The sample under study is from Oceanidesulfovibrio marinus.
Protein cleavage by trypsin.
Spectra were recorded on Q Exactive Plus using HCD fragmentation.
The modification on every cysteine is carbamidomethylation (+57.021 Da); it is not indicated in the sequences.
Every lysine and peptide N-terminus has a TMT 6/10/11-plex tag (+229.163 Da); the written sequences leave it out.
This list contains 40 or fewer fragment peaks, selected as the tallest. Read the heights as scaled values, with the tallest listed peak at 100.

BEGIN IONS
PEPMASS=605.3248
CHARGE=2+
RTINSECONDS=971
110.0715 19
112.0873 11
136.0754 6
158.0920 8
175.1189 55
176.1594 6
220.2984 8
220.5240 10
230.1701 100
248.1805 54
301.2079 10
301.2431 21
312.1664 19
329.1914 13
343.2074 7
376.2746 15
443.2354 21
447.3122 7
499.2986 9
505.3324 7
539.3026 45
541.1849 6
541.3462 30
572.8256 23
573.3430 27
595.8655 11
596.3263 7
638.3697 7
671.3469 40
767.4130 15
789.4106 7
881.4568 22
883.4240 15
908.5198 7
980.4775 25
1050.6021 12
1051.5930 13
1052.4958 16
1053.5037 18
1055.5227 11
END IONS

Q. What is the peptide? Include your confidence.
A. PPDVENPGR, 99%

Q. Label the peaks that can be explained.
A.
112.0873,imm. R-NH3
158.0920,y1-NH3
175.1189,y1
230.1701,intact tag
312.1664,y3-NH3
329.1914,y3
443.2354,y4
539.3026,b3
638.3697,b4
671.3469,y6
767.4130,b5
881.4568,b6
883.4240,y8

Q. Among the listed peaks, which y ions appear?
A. y1, y3, y4, y6 and y8.

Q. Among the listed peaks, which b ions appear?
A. b3, b4, b5 and b6.

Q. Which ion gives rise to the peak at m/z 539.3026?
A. That's b3 at m/z 539.3026, in other words the first 3 residues (PPD), charge 1+.